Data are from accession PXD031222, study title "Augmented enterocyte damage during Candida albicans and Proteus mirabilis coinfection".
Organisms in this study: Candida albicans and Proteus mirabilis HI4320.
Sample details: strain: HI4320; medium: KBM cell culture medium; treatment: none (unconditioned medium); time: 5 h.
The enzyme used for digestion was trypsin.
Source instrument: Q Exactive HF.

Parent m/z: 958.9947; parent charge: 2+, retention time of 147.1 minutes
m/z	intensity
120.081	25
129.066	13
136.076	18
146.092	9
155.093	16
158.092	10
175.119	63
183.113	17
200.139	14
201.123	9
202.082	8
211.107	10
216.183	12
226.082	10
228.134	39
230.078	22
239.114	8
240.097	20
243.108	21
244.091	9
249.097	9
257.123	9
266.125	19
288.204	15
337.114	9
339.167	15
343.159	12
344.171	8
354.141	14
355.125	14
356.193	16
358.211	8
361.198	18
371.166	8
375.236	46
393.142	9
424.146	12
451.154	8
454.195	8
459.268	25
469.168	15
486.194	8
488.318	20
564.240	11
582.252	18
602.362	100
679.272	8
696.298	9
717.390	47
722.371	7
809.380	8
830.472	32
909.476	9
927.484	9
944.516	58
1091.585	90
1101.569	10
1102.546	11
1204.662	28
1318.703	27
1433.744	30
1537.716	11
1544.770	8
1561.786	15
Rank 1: LNQQDNLFNIDNLSLR
Confidence: 99%
Formula: C82H133N25O28
Calculated mass: 1915.9752 Da
Matched intensity: 72%
Bonds covered: 14 of 15
Organism: Proteus mirabilis
Residues whose order the peaks leave open: L1-N2
Interpreted peaks:
mz,ion
120.081,immonium F
158.092,y1-NH3
175.119,y1
183.113,int. LS-H2O
200.139,a2
201.123,int. LS
202.082,int. DN-CO
211.107,b2-NH3
228.134,b2
230.078,int. DN
243.108,int. NQ
244.091,int. QD
257.123,int. QQ
288.204,y2
339.167,b3-NH3
343.159,int. DNL
356.193,b3
358.211,y3-NH3
371.166,int. NQQ
375.236,y3
486.194,int. NQQD
488.318,y4
582.252,b5-NH3
602.362,y5
696.298,b6-NH3
717.390,y6
809.380,b7-NH3
830.472,y7
927.484,y8-NH3
944.516,y8
1091.585,y9
1204.662,y10
1318.703,y11
1433.744,y12
1544.770,y13-NH3
1561.786,y13